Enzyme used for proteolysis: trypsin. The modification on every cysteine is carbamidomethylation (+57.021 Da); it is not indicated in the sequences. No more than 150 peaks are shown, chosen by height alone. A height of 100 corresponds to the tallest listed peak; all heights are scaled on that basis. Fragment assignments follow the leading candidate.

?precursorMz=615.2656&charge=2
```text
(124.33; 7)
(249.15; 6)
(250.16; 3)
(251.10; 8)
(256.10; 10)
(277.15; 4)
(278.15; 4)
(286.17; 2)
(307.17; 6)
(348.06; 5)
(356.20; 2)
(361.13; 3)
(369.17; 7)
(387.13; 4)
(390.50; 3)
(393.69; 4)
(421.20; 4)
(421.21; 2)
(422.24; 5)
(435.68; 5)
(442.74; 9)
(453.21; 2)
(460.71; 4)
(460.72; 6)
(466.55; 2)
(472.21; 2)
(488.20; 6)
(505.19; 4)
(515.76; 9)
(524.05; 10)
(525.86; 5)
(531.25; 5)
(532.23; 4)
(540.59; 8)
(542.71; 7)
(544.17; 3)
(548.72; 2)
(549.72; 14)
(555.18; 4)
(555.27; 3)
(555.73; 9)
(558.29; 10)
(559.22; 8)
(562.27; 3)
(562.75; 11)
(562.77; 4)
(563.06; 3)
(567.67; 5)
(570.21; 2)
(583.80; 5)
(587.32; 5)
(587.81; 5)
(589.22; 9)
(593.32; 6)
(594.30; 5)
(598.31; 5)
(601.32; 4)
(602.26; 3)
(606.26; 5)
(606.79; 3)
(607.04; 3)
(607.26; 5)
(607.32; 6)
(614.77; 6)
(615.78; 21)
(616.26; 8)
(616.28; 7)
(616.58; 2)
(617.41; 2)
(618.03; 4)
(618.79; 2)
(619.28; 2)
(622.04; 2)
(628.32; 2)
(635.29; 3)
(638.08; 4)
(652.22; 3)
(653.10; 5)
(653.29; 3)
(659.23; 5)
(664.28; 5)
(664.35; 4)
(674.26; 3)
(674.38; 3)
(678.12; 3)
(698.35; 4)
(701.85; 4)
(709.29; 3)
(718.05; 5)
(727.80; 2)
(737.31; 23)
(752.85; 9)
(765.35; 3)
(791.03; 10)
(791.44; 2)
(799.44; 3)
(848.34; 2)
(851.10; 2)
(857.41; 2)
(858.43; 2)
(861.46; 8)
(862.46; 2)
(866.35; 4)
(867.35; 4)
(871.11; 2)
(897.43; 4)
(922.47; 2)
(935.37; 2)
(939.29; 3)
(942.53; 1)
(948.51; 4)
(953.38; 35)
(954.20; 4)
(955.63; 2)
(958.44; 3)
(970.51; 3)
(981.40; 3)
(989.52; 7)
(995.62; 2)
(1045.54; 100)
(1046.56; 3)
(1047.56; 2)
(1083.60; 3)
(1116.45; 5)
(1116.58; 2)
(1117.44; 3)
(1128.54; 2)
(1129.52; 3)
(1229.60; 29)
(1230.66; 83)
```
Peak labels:
y7 737.31
y8 +E 866.35
y9 +S 953.38
y10 +Y 1116.45
b2 +IY 277.15
y8-H2O 848.34
y9-H2O 935.37
y10-H2O(2+) 549.72
b5-H2O 532.23
parent-H2O(2+) 606.26
Top candidate: IYSEGMESGEK (probable, 90%)
PTMs: none | Precursor mass error: -9.4 ppm | Backbone bonds with an ion: 4 of 10 | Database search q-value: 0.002 | Residues whose order the peaks leave open: G5-K11